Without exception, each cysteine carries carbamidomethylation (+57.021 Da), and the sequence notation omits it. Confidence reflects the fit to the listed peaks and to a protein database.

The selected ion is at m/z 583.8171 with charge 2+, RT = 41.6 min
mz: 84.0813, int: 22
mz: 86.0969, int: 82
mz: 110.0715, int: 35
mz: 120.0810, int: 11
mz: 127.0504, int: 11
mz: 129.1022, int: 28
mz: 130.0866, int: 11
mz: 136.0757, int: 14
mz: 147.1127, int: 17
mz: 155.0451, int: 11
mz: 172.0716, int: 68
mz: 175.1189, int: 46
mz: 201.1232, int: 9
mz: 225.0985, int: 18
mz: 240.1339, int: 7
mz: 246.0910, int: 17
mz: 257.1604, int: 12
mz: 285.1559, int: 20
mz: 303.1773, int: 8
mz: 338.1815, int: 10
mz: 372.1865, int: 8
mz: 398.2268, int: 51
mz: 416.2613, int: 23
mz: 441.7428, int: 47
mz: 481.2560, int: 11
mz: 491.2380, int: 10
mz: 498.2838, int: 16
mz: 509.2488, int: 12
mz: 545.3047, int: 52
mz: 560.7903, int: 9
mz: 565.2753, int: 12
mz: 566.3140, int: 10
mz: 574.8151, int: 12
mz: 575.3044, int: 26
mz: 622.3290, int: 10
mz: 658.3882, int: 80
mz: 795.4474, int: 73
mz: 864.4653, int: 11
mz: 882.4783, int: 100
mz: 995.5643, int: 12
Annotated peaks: 86.10 (imm. L/I), 110.07 (imm. H), 155.05 (b2-NH3+), 172.07 (b2+), 175.12 (y1+), 201.12 (internal IS), 225.10 (internal SH), 257.16 (a3+), 285.16 (b3+), 303.18 (y2+), 338.18 (internal ISH), 372.19 (b4+), 398.23 (y6++), 416.26 (y3+), 441.74 (y7++), 491.24 (b5-H2O+), 498.28 (y8++), 509.25 (b5+), 545.30 (y4+), 574.82 (prec-H2O++), 575.30 (prec-NH3++), 622.33 (b6+), 658.39 (y5+), 795.45 (y6+), 864.47 (b8+), 882.48 (y7+), 995.56 (y8+)
Possible peptides:
1. GNISHLELQR, 0.99
Elemental formula: C49H83N17O16; Calculated mass: 1165.6204 Da; Precursor mass error: -0.6 ppm; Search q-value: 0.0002; Organism: Segatella baroniae; Observed mass: 1165.620 Da; Order not fixed by the main ion series: G1-N2

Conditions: Sample: Segatella baroniae B14. Experimental condition: strain: B14; material: cells; medium: M2-B. Enzyme used for proteolysis: trypsin. Run on Q Exactive HF, fragmented with HCD.